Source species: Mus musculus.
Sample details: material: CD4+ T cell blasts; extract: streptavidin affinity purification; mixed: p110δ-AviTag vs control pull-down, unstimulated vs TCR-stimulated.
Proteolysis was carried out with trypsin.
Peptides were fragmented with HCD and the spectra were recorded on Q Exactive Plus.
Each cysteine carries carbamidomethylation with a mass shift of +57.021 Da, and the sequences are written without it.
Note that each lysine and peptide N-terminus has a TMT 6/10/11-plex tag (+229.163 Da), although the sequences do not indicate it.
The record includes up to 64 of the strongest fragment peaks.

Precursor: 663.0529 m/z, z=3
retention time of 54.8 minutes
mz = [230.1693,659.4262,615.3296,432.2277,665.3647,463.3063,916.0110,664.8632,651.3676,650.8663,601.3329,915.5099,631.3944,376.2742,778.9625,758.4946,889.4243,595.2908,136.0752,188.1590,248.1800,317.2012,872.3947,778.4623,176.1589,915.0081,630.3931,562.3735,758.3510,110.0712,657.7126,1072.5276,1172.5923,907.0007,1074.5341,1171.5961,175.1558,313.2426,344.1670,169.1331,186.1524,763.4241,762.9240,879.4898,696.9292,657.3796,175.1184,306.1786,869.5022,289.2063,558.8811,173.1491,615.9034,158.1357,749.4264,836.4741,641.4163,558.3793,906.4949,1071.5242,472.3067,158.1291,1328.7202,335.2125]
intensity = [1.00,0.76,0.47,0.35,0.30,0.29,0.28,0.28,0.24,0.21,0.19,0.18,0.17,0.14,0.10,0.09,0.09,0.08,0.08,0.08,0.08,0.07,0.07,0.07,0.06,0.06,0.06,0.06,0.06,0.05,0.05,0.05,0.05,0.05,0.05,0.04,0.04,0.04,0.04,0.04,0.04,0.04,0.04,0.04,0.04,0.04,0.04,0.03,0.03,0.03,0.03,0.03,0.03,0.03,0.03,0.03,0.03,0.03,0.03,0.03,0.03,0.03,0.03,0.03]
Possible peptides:
  SDYYNKVPVSK [very strong, 99%]
Elemental formula: C83[13C]12H150N17[15N]3O25
Theoretical neutral mass: 1986.1395 Da
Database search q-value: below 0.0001
From protein: Protein polybromo-1 (Pbrm1, Q8BSQ9)
Position in protein: 1020-1030
Protein's organism: Mus musculus
Measured neutral mass: 1986.137 Da
Fragment assignments: y1 (376.2742), y2 (463.3063), y3 (562.3735), y4 (659.4262), y5 (758.4946), y6++ (558.3793), y8++ (696.9292), y9++ (778.4623), b1 (317.2012), b2 (432.2277), b3 (595.2908), b4 (758.3510), b5 (872.3947), b6++ (615.3296), b7 (1328.7202), b7++ (664.8632), b9++ (762.9240), y4-H2O (641.4163), a1 (289.2063), precursor-NH3+++ (657.3796), int(NK) (472.3067), imm(Y) (136.0752), whole tag (230.1693), y6++ M+1 (558.8811), precursor-NH3+++ M+1 (657.7126), b7++ M+1 (665.3647), b9++ M+1 (763.4241), y9++ M+1 (778.9625)